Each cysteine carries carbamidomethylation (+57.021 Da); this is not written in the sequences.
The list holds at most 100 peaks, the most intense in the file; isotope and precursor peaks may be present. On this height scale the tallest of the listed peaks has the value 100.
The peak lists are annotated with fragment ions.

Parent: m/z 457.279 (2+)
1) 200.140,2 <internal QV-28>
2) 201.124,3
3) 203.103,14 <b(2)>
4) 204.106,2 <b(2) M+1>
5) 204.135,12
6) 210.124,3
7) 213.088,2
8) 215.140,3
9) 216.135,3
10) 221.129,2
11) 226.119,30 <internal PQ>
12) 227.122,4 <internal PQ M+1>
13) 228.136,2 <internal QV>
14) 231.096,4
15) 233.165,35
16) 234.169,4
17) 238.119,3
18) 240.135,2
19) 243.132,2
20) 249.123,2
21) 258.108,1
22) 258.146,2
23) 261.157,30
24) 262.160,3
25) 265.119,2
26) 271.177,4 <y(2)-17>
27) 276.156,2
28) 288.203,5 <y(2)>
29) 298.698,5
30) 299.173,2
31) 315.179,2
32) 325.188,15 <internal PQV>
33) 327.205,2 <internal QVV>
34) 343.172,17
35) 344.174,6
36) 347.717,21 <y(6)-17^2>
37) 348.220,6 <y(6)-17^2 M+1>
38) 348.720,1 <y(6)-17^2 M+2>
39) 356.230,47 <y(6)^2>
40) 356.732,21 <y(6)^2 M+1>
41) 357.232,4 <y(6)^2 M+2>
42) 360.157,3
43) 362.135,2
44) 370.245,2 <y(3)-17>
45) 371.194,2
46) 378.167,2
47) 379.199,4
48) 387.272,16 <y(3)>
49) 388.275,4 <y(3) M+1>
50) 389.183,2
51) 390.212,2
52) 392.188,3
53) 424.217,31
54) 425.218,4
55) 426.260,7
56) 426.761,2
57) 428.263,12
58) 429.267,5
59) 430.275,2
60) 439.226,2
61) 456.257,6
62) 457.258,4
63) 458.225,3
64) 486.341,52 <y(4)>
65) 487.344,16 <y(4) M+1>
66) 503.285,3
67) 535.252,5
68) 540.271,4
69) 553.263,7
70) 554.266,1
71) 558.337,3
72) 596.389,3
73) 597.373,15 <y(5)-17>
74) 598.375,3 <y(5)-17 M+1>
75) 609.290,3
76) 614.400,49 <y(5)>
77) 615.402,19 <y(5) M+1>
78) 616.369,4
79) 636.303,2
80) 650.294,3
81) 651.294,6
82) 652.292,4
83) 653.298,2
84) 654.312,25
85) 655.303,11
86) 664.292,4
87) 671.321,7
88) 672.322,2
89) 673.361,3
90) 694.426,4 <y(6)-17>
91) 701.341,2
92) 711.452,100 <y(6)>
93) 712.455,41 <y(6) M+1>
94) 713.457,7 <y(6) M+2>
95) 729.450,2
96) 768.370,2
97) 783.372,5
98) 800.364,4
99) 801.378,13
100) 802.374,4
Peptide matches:
* TTPQVVLR (99%)
Chemical formula: C40H72N12O12
Calculated mass: 912.5393 Da
Cleavages seen: 5 of 7
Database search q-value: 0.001
Source protein: Aldo-keto reductase AKR2E4-like isoform X1 (LOC128202093, A0ABM3N0J5)
Order not shown by the fragments: L7-R8

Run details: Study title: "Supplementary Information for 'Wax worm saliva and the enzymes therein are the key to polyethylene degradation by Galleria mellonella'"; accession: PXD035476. This sample is of Galleria mellonella origin. The sample: material: saliva; time: larva; medium: beeswax. Protein digestion was performed with trypsin. The measurements were made on Q Exactive HF.